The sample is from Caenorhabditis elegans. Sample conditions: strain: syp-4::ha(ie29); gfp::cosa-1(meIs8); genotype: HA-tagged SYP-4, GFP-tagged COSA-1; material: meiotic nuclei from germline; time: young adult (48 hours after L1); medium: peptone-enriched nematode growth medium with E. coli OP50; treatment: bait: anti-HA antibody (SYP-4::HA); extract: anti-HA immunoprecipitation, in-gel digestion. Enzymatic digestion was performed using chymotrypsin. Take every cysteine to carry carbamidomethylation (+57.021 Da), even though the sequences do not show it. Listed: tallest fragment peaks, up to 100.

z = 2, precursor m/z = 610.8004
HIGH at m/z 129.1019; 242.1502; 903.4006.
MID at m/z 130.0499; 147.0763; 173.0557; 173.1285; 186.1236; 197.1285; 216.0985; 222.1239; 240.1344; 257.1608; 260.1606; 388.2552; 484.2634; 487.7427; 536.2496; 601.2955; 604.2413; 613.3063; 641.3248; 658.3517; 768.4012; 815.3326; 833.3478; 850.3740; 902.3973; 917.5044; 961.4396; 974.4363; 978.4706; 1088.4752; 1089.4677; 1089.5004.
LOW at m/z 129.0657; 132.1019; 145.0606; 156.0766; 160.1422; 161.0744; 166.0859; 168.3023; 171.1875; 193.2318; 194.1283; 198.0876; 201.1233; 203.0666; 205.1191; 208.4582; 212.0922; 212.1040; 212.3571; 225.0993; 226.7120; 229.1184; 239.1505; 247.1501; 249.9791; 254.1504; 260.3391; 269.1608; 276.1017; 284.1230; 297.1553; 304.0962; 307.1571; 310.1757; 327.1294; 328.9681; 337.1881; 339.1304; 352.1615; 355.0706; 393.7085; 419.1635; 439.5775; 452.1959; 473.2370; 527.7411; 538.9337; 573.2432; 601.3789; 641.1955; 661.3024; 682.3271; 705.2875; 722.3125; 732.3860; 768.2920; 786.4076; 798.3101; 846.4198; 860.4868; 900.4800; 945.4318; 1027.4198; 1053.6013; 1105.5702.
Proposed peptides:
- DGMGKDTQKQL	99%
PTMs: none
Elemental formula: C49H85N15O19S
Precursor error: -0.4 ppm
Share of listed intensity explained: 28%
Bond coverage: 10 of 10
Residues the ladder does not order: none
Peak annotations: y(1) at 132.1019, a(2) at 145.0606, b(2) at 173.0557, y(2)-H2O at 242.1502, y(2) at 260.1606, a(3) at 276.1017, b(3) at 304.0962, y(3) at 388.2552, internal-KDTQ at 473.2370, b(10)-H2O++ at 536.2496, b(6) at 604.2413, b(7) at 705.2875, y(6) at 732.3860, b(8)-H2O at 815.3326, b(8) at 833.3478, y(7) at 860.4868, y(8)-NH3 at 900.4800, y(8) at 917.5044, b(9) at 961.4396, b(10) at 1089.5004, y(10) at 1105.5702